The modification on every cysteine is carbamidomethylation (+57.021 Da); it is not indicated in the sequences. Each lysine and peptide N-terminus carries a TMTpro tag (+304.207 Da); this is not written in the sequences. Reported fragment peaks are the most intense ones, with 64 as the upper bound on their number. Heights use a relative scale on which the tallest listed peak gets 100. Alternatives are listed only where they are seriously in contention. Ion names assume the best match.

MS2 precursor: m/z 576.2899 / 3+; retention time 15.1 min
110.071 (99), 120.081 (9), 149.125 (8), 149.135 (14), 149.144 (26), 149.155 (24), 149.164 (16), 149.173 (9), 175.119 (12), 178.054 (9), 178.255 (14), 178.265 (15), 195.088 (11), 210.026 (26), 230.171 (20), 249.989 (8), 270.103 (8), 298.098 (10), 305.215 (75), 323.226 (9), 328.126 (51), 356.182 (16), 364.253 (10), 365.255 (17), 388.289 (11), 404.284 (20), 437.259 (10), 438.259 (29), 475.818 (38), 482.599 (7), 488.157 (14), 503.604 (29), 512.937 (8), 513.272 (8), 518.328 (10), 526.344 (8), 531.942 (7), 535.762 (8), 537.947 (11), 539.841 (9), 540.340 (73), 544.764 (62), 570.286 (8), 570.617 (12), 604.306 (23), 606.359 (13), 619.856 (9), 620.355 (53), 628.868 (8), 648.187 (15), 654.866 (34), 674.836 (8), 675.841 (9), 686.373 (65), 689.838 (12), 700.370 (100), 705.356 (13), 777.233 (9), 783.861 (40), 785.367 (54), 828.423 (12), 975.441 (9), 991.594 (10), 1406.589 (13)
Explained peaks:
110.071 imm. H
305.215 cleaved tag
328.126 y3
404.284 b1
475.818 b3(2+)
488.157 y4
518.328 b2
540.340 b4(2+)
570.286 parent-H2O(3+)
570.617 parent-NH3(3+)
620.355 b5(2+)
648.187 y5
700.370 b6(2+)
777.233 y6
Assignment: VNKECCHGD, probability 99%
Mods: only the fixed ones | Formula: C58[13C]14H117N17[15N]4O23S2 | Precursor mass error: +3.2 ppm | Matched intensity: 41% | Protein match: Albumin (Alb, P07724) | Protein positions: 265-273 | Taxon: Mus musculus | Observed mass: 1725.848 Da | Residues whose order the peaks leave open: H7-D9

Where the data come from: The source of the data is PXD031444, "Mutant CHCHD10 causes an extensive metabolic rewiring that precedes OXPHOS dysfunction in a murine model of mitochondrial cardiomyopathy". The analysed material came from Mus musculus. Conditions of this sample: material: heart. Proteins were proteolysed with trypsin. Recorded with HCD fragmentation (instrument: Orbitrap Fusion Lumos).